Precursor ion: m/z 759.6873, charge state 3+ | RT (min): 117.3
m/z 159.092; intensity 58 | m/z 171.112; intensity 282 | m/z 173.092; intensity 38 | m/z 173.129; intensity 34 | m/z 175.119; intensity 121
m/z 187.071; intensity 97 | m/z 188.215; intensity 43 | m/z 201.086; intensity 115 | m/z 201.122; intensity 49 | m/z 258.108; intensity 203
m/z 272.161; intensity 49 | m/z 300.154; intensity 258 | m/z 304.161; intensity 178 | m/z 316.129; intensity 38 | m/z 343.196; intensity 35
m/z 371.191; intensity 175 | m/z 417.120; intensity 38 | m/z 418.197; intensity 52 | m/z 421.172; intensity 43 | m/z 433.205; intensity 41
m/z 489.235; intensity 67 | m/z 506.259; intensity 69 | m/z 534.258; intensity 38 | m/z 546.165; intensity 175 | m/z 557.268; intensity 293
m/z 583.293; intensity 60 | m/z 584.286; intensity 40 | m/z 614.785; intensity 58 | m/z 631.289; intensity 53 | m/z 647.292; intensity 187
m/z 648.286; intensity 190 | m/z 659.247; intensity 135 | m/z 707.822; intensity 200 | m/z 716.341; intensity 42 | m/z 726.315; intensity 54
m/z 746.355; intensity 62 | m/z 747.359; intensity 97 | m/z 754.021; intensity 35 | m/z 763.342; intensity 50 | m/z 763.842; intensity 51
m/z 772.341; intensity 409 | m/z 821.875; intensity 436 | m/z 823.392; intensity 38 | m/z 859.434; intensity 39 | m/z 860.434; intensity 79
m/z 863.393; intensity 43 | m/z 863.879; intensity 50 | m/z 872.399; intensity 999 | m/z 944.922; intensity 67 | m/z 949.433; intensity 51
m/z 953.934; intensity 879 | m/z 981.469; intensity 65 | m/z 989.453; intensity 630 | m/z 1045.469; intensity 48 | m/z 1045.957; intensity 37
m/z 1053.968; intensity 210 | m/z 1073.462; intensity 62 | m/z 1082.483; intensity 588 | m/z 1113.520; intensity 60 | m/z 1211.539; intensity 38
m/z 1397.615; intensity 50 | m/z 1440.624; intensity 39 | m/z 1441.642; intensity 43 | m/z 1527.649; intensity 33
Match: LGEAYTVEWDFFTREEER, 99%
PTMs: none
Chemical formula: C103H145N25O34
Monoisotopic mass: 2276.0386 Da
Intensity explained: 80%
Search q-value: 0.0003
Source protein: Sucrase-isomaltase, intestinal (Mgam, A0A571BF69)
Location: 920-937
Measured neutral mass: 2276.040 Da
Order not fixed by the main ion series: F11-E15
Ion assignments:
  872.399 y13++
  953.934 y14++
  989.453 y15++
  1082.483 y17++
  821.875 y12++
  772.341 y11++
  557.268 y8++
  171.112 b2+
  300.154 b3+
  1053.968 y16++
  258.108 internal-GEA
  707.822 y10++
  304.161 y2+
  371.191 b4+
  175.119 y1+
  201.086 internal-EA
  187.071 internal-GE
  506.259 a5+
  944.922 y14-H2O++
  1113.520 y8+
  614.785 y9++
  159.092 immonium W
  949.433 y7-NH3+
  763.842 y11-H2O++ iso1
  1397.615 y10-NH3+
  863.879 y13-NH3++
  763.342 y11-H2O++
  272.161 a3+
  201.122 internal-TV
  1045.469 y16-NH3++
  863.393 y13-H2O++
  421.172 internal-GEAY
  433.205 y3+
  1211.539 y9-NH3+
  534.258 b5+
  316.129 internal-EW
  173.092 internal-EA-CO
  343.196 a4+
  173.129 internal-TV-CO

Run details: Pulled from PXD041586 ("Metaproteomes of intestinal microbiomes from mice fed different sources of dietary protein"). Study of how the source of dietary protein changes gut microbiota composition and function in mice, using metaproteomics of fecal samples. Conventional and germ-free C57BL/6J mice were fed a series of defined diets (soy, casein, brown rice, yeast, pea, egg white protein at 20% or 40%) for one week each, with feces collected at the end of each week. Enzymatic digestion was performed using trypsin. Note that the data were acquired on Q Exactive HF with HCD fragmentation.